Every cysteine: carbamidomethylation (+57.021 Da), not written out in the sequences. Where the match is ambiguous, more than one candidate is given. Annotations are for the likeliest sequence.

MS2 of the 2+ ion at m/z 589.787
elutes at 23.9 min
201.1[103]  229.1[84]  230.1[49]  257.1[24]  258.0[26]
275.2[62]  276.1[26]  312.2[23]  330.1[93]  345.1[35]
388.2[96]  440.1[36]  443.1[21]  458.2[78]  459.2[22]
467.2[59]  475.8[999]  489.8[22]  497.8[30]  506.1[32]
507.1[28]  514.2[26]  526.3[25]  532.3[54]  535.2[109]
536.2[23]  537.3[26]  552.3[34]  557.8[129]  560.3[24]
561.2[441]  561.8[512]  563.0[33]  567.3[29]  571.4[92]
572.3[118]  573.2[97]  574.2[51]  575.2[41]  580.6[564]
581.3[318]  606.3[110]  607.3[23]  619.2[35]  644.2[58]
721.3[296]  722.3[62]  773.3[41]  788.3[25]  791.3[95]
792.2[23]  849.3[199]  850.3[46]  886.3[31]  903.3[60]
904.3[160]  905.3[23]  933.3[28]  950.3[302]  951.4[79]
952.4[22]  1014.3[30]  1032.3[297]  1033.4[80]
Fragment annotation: 275.2 is y2 +QK, 388.2 is y3 +I, 535.2 is y4 +M[Oxidation], 606.3 is y5 +A, 721.3 is y6 +D, 849.3 is y7 +Q, 950.3 is y8 +T, 475.8 is y8^2, 532.3 is y9^2 +I, 229.1 is b2 +DI, 330.1 is b3 +T, 458.2 is b4 +Q, 644.2 is b6 +DA, 791.3 is b7 +M[Oxidation], 904.3 is b8 +I, 1032.3 is b9 +Q, 257.1 is y2-18, 258.0 is y2-17, 933.3 is y8-17, 312.2 is b3-18, 440.1 is b4-18, 773.3 is b7-18, 886.3 is b8-18, 1014.3 is b9-18, 201.1 is a2, 580.6 is precursor-18^2, 459.2 is b4 13C, 536.2 is y4 13C, 607.3 is y5 13C, 722.3 is y6 13C, 792.2 is b7 13C, 850.3 is y7 13C, 905.3 is b8 13C, 951.4 is y8 13C, 1033.4 is b9 13C
Proposed sequence: DITQDAM[Oxidation]IQK [almost certain, 99%]
Mods: oxidation on M7
Monoisotopic mass: 1177.5649 Da
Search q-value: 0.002
Precursor neutral mass: 1177.559 Da
Termini: one end was not made by the enzyme
Order not fixed by the main ion series: none

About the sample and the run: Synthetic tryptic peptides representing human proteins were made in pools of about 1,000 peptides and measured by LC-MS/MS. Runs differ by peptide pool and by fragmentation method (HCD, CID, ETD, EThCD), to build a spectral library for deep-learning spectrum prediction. Conditions of this sample: run type: standard; material: synthetic tryptic peptide pool. The fragmentation method was CID, and the measurements were made on Orbitrap Fusion ETD. Fragment masses are of low resolution, good to about 0.5 m/z. These are synthetic peptides, not a digest.